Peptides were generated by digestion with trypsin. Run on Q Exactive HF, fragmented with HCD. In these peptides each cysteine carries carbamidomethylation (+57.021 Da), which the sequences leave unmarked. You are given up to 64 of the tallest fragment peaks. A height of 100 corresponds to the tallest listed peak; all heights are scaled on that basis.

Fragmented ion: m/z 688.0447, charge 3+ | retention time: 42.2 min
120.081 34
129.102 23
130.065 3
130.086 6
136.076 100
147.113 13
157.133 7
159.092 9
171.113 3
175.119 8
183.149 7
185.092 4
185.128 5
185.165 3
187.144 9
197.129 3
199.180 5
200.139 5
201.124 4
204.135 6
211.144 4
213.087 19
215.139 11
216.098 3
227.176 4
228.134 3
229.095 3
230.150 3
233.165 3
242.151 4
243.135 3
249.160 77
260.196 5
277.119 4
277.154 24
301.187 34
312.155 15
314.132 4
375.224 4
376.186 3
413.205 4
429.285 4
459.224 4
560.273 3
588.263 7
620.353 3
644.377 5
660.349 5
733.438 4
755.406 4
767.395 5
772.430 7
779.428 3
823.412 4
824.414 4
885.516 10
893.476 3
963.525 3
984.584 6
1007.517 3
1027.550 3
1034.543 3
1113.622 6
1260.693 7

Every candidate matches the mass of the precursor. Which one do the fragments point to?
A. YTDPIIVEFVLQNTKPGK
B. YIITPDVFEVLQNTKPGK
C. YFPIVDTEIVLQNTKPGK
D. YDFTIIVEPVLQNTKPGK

YIITPDVFEVLQNTKPGK, choice B.

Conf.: 99%
Matched peaks: 136.08 imm Y, 249.16 a2+, 120.08 imm F, 301.19 y3+, 277.15 b2+, 129.10 y1-H2O+, 213.09 internal PD, 312.16 internal PDV, 147.11 y1+, 215.14 internal IT, 885.52 y8+, 187.14 internal IT-CO, 1260.69 y11+, 588.26 internal PDVFE, 772.43 y7+, 1113.62 y10+, 984.58 y9+, 130.09 y1-NH3+, 204.14 y2+, 644.38 y6+, 199.18 internal II-CO, 755.41 y7-NH3+, 413.21 internal TPDV, 429.29 y4+, 459.22 internal PDVF, 314.13 internal TPD, 227.18 internal II, 242.15 internal LQ, 277.12 internal FE, 185.09 internal PD-CO, 230.15 internal TK, 376.19 internal VFE, 216.10 internal NT, 197.13 internal IT-H2O